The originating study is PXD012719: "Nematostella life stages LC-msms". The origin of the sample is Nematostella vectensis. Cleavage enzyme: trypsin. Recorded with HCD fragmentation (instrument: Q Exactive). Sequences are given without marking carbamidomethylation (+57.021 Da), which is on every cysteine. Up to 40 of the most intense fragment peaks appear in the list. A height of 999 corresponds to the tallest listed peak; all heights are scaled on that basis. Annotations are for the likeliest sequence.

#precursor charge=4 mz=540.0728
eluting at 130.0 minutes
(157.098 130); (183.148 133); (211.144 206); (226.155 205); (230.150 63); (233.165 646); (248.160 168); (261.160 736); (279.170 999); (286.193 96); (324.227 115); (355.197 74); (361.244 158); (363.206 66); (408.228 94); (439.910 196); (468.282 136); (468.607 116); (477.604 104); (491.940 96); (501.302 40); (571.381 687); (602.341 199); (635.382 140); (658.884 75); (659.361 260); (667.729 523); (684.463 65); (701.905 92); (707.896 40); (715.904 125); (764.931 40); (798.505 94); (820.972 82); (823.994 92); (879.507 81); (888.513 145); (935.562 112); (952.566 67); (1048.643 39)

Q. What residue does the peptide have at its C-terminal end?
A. K = lysine.

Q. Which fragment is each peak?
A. {"b1": 157.098, "int. IP-28": 183.148, "int. IP": 211.144, "a2": 226.155, "y2-18": 230.150, "y2": 248.160, "y5^2": 286.193, "int. IPL": 324.227, "int. PKE": 355.197, "y3": 361.244, "y8^2": 468.282, "b12^3": 491.940, "y5": 571.381, "y16^3": 635.382, "y17^3": 667.729, "y6": 684.463, "y7": 798.505, "y14^2": 823.994, "y15-18^2": 879.507, "y15^2": 888.513, "y8": 935.562, "y16^2": 952.566, "y9": 1048.643}

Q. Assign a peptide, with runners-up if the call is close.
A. (carb)-IPKEELDKILHNIPLLTK [strong, 85%]; else another sequence or form [very weak, 15%]

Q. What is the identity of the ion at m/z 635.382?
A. The peak at m/z 635.382 is assigned to y16^3, which represents the last 16 residues (KEELDKILHNIPLLTK), charge 3+.

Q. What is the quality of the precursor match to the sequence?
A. +2.4 ppm, based on a calculated m/z of 540.0715.

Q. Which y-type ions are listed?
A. y2, y3, y5, y6, y7, y8, y9, y14, y15, y16 and y17.

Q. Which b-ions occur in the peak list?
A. b1 and b12.